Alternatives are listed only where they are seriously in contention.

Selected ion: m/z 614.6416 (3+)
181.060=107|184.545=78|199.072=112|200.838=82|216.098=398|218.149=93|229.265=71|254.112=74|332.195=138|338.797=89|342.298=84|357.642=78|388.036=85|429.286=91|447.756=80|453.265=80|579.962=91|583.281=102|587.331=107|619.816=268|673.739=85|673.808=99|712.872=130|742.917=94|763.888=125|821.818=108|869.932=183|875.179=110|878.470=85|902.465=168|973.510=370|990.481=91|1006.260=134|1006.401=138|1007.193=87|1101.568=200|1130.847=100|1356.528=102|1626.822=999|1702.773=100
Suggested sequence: SQTTSVHQATQNNLNAK
Estimated confidence: 0.99
Calculated mass: 1840.9028 Da | Precursor error: +0.1 ppm | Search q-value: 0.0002 | Source protein: Protein HOS4 (HOS4, P40480) | Residues: 70-86 | Organism: Saccharomyces cerevisiae
Identified fragments:
1626.822 → y15
216.098 → b2
973.510 → y9
619.816 → y11(2+)
1101.568 → y10
902.465 → y8
332.195 → y3
712.872 → y13(2+)
199.072 → b2-NH3
218.149 → y2

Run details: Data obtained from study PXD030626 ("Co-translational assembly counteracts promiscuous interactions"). The sample was prepared from Saccharomyces cerevisiae. Experimental condition: material: affinity pull-down eluate. Cleavage enzyme: trypsin. Acquisition instrument: Orbitrap Fusion Lumos. Charge deconvolution was applied to those fragments whose charge was readable.